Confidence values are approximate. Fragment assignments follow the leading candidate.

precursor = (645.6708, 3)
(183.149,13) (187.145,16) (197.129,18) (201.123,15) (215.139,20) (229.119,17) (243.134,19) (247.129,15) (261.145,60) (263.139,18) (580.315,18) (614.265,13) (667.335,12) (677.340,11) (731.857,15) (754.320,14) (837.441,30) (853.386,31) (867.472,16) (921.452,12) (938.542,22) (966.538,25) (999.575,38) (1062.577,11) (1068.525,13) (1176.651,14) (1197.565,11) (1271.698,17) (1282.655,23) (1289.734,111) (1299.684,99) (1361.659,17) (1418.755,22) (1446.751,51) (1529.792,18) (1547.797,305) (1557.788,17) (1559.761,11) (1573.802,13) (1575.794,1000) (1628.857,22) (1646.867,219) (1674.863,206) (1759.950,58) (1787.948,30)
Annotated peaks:
mz,ion
261.145,y2
1573.802,y13
215.139,b2
999.575,b8
1299.684,b11
1446.751,b12
1575.794,b13
1674.863,b14
1787.948,b15
243.134,y2-H2O
197.129,b2-H2O
1282.655,b11-NH3
1557.788,b13-H2O
187.145,a2
1418.755,a12
1547.797,a13
1646.867,a14
1759.950,a15
201.123,int EV-CO
229.119,int EV
Putative peptide: ITFPIRRDNGEFEVIE
Est. probability: 0.99
Calculated mass: 1933.9898 Da
Error: +0.4 ppm
Explained intensity: 81%
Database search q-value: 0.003
Precursor neutral mass: 1933.991 Da

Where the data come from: Organism: Caenorhabditis elegans. Digest: chymotrypsin.